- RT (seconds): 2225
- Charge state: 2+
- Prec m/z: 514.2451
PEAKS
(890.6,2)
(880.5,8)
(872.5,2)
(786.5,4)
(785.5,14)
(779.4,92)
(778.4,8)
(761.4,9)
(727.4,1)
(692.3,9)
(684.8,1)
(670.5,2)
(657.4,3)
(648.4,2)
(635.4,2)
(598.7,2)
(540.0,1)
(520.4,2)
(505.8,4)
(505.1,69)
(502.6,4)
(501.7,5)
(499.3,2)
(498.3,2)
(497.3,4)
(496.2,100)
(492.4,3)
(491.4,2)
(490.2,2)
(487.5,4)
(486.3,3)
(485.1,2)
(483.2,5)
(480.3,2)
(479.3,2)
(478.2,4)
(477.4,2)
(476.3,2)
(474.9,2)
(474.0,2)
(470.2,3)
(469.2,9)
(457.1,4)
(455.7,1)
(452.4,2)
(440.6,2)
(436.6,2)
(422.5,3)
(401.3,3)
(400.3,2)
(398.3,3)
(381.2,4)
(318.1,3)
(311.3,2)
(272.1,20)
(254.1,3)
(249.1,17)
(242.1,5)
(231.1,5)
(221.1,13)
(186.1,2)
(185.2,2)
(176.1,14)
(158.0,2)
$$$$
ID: FTSGDYTTK[Label:13C(6)15N(2)] (99%)
Calculated mass: 1026.4749 Da
Matched intensity: 43%
Bond coverage: 3 of 8
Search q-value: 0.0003
From protein: Pyruvate carboxylase (pycA, A0A0H3JRU9)
Location: 440-448
Species: Staphylococcus aureus
Order taken from the database: G4-K9
Assignments:
m/z 692.3: y6
m/z 779.4: y7
m/z 880.5: y8
m/z 249.1: b2
m/z 761.4: y7-18
m/z 231.1: b2-18
m/z 221.1: a2
m/z 505.1: prec-18(2+)

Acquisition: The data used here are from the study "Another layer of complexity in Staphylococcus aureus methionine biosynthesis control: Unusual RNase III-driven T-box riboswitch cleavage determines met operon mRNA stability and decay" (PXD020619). The specimen is from Staphylococcus aureus subsp. aureus str. Newman. The proteins had been digested by trypsin. The peptide ions were fragmented by CID. Low-resolution MS/MS; allow 0.5 m/z on fragment masses.